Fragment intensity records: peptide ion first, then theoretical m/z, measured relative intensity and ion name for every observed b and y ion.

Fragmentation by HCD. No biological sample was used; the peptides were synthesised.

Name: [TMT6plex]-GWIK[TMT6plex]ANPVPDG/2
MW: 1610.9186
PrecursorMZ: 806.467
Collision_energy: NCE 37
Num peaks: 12
287.192 40 b1
288.119 210 y3
473.271 60 b2
507.829 90 b5++
564.850 999 b6++
586.355 40 b3
613.377 300 b7++
662.911 200 b8++
768.951 20 b10++
943.613 20 b4
1014.650 20 b5
1128.693 50 b6

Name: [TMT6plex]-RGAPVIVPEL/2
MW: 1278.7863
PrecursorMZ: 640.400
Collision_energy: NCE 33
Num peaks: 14
132.102 20 y1
261.145 60 y2
355.729 90 b5++
358.197 999 y3
386.271 20 b1
412.271 569 b6++
457.266 100 y4
461.805 769 b7++
510.332 70 b8++
514.330 20 b3
574.853 180 b9++
710.451 100 b5
823.535 330 b6
922.604 759 b7

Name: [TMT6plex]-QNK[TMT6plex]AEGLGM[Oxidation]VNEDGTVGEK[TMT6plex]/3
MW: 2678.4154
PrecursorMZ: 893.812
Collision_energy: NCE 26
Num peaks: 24
358.229 20 b1
376.276 50 y1
415.268 20 b3++
450.787 10 b4++
505.318 20 y2
515.308 90 b5++
543.819 20 b6++
562.340 190 y3
600.361 60 b7++
628.872 50 b8++
661.408 70 y4
702.389 100 b9++
751.924 90 b10++
762.456 30 y5
808.945 50 b11++
819.477 210 y6
873.466 999 b12++
930.980 180 b13++
934.504 80 y7
1010.015 30 b15++
1029.609 20 b5
1059.549 30 b16++
1063.547 30 y8
1177.590 50 y9

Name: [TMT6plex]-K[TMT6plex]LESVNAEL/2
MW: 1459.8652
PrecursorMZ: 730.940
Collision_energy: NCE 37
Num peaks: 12
132.102 40 y1
261.145 10 y2
458.797 529 b4++
508.331 310 b5++
565.353 999 b6++
600.871 230 b7++
665.393 120 b8++
700.512 30 b2
829.555 80 b3
916.587 80 b4
1015.655 30 b5
1129.698 50 b6

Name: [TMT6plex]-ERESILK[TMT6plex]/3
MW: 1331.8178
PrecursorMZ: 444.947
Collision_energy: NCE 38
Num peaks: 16
245.184 30 y2++
258.161 220 b2++
322.682 160 b3++
359.213 90 b1
366.198 220 b4++
376.276 959 y1
422.740 60 b5++
479.282 130 b6++
487.813 110 y6++
489.360 999 y2
602.444 130 y3
689.476 110 y4
731.389 50 b4
818.518 50 y5
844.473 50 b5
957.557 60 b6

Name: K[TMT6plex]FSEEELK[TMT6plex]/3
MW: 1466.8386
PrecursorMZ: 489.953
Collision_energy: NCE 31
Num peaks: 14
245.184 60 y2++
296.686 20 b3++
361.208 10 b4++
376.276 999 y1
425.729 30 b5++
489.360 689 y2
505.334 440 b2
592.366 210 b3
618.402 350 y3
721.408 320 b4
747.445 180 y4
850.451 150 b5
876.488 30 y5
979.493 110 b6

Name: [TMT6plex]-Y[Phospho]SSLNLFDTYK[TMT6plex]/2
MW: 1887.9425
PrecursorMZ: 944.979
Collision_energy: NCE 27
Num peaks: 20
376.276 460 y1
473.200 230 b1
539.339 190 y2
560.232 90 b2
640.387 999 y3
647.264 90 b3
755.414 260 y4
760.348 170 b4
874.391 230 b5
902.482 270 y5
987.475 210 b6
1015.566 140 y6
1129.609 180 y7
1134.543 170 b7
1242.693 80 y8
1249.570 589 b8
1329.725 40 y9
1350.618 40 b9
1416.757 110 y10
1513.681 70 b10